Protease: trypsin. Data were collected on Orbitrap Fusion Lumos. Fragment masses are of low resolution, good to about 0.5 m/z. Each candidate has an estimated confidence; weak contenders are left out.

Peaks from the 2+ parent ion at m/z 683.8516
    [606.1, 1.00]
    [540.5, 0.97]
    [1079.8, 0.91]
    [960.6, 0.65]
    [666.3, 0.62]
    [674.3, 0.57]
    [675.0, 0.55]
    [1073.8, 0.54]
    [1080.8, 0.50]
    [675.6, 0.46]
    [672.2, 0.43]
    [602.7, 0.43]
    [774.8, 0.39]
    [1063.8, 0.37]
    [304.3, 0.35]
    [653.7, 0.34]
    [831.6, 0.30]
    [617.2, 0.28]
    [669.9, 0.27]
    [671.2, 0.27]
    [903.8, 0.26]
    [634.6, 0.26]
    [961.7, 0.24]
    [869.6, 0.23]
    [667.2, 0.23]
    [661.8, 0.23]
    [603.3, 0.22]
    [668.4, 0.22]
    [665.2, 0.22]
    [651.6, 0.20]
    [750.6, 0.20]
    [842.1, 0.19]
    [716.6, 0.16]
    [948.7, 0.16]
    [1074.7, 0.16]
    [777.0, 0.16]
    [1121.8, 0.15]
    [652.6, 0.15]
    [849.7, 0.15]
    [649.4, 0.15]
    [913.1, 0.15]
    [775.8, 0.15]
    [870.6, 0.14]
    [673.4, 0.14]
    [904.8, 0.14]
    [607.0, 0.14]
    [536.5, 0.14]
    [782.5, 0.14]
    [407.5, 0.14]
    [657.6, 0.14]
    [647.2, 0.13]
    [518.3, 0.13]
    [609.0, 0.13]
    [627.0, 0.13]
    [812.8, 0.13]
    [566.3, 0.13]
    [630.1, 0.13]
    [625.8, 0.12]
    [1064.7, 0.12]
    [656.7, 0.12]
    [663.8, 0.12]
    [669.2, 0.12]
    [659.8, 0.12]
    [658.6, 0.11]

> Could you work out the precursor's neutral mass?
1365.689 Da; that is (m/z − 1.00728) times 2.

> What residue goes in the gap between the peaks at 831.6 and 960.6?
Here the gap is 129.0, a match for glutamate (E) with its residue mass of 129.0.

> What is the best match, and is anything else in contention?
  VGHLEDVVVDER (high, 99%)

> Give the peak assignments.
304.3 is y2, 716.6 is y6, 831.6 is y7, 960.6 is y8, 1073.8 is y9, 606.1 is y10²⁺, 634.6 is y11²⁺, 407.5 is b4, 536.5 is b5, 651.6 is b6, 750.6 is b7, 849.7 is b8, 948.7 is b9, 1063.8 is b10, 518.3 is y4 or b5-H2O, 675.0 is precursor-H2O²⁺, 961.7 is y8 M+1, 1064.7 is b10 M+1, 1074.7 is y9 M+1

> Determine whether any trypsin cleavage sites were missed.
No missed sites.

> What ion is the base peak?
The peak at m/z 606.1 comes from y10²⁺, that is, the last 10 residues (HLEDVVVDER), charge 2+.

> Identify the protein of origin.
Glucosamine 6-phosphate N-acetyltransferase (SELMODRAFT_83262, D8R2G6), residues 66 to 77; it is shared, with other genes numbering 1.